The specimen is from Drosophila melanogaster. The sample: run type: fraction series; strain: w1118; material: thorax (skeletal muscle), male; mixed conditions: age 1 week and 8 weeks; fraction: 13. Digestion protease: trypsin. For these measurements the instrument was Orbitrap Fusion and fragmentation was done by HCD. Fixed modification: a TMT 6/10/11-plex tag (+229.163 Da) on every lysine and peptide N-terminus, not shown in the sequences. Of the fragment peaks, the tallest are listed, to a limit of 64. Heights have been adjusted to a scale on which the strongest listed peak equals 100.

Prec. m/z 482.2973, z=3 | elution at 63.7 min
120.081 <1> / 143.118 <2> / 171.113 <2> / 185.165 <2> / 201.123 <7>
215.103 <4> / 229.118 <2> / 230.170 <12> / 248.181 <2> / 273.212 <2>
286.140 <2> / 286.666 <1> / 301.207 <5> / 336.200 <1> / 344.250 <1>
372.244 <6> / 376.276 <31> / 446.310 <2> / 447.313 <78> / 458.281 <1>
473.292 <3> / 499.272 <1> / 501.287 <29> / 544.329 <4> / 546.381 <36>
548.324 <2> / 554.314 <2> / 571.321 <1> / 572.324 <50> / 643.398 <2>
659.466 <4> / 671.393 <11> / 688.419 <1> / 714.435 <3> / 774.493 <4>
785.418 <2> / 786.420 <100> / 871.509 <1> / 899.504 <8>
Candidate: AAEAVDIVAK, 99%
Chemical formula: C59[13C]8H115N13[15N]2O19
Monoisotopic mass: 1443.8703 Da
Precursor mass error: -0.1 ppm
Matched intensity: 95%
Cleavages seen: 9 of 9
From protein: GH09241p (CT19169, Q961R9)
Measured neutral mass: 1443.870 Da
Peak labels: {"786.420": "b6", "447.313": "y2", "572.324": "b4", "546.381": "y3", "376.276": "y1", "501.287": "b3", "230.170": "cleaved tag", "671.393": "b5", "899.504": "b7", "201.123": "int. DI-CO", "372.244": "b2", "301.207": "b1", "774.493": "y5", "544.329": "a4", "659.466": "y4", "215.103": "int. VD", "473.292": "a3", "643.398": "a5", "273.212": "a1", "554.314": "b4-H2O", "229.118": "int. DI", "143.118": "int. AV-CO", "171.113": "int. AV", "286.140": "int. AVD", "344.250": "a2", "871.509": "a7"}